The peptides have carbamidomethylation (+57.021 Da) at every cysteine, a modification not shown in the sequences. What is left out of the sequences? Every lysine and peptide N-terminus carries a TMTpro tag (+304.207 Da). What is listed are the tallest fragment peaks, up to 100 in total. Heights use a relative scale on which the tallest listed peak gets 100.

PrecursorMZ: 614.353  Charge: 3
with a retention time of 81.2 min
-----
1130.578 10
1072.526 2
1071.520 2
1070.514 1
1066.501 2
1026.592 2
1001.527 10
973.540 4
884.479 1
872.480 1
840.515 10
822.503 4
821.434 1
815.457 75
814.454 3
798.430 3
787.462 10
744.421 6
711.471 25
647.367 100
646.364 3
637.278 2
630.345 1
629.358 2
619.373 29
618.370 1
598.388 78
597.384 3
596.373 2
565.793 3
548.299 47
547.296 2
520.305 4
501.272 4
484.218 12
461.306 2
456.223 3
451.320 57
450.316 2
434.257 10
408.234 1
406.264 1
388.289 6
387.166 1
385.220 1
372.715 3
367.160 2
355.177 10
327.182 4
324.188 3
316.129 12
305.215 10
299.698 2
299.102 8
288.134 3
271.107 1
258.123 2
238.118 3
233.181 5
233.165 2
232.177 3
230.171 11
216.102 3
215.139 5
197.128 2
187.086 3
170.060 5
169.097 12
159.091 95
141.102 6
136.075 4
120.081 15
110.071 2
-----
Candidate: ENVPAWEIFK (confidence 99%)
Modifications: only the fixed ones; Chemical formula: C75[13C]14H135N15[15N]4O22
Explained peaks:
647.367 → b3
159.091 → imm W
598.388 → y2
815.457 → b5
451.320 → y1
548.299 → b2
619.373 → a3
711.471 → y3
120.081 → imm F
316.129 → internal-WE
169.097 → internal-PA
484.218 → internal-PAWE
787.462 → a5
1130.578 → b7
840.515 → y4
355.177 → internal-PAW
434.257 → b1
305.215 → cleaved tag
141.102 → internal-PA-CO
744.421 → b4
520.305 → a2
822.503 → y4-H2O
288.134 → internal-WE-CO
798.430 → b5-NH3
258.123 → internal-AW
299.698 → y2(2+)
197.128 → internal-VP
629.358 → b3-H2O
1026.592 → y5
406.264 → a1
387.166 → internal-AWE
630.345 → b3-NH3

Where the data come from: This sample is of Homo sapiens origin. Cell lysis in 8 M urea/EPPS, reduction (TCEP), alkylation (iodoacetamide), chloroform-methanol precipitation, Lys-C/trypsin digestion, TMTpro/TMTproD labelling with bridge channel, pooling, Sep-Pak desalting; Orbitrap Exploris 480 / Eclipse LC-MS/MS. The sample: material: cells. Proteins were digested with trypsin. The spectra were recorded with HCD fragmentation.